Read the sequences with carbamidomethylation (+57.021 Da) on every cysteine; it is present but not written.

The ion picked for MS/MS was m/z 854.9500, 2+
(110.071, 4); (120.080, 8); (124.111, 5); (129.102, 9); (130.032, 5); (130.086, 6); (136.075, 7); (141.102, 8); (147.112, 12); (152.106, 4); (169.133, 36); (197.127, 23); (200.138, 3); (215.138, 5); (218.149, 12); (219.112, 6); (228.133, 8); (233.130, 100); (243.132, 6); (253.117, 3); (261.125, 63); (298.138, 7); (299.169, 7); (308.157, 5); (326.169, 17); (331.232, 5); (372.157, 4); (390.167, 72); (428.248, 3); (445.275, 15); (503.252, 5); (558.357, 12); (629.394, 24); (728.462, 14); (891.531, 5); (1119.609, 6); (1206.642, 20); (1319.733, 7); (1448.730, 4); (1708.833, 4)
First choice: M[Oxidation]IELSNNYVALNLAK
Probability correct: 0.99
Elemental formula: C75H125N19O24S | Matched intensity: 83% | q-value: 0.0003 | Measured neutral mass: 1707.885 Da
Peak identities:
- 129.102: y1-H2O
- 130.086: y1-NH3
- 136.075: immonium Y
- 147.112: y1
- 197.127: b2-CH4SO
- 200.138: y2-H2O
- 215.138: int. IE-CO
- 218.149: y2
- 228.133: int. LN
- 233.130: a2
- 243.132: int. IE
- 261.125: b2
- 299.169: int. ALN
- 326.169: b3-CH4SO
- 331.232: y3
- 372.157: b3-H2O
- 390.167: b3
- 428.248: y4-NH3
- 445.275: y4
- 503.252: b4
- 558.357: y5
- 629.394: y6
- 728.462: y7
- 891.531: y8
- 1119.609: y10
- 1206.642: y11
- 1319.733: y12

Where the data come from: Enzymatic digestion was performed using trypsin. What were the spectra measured on? Q Exactive. The peak lists were processed by MaxQuant, which moves fragments of known charge to their 1+ m/z.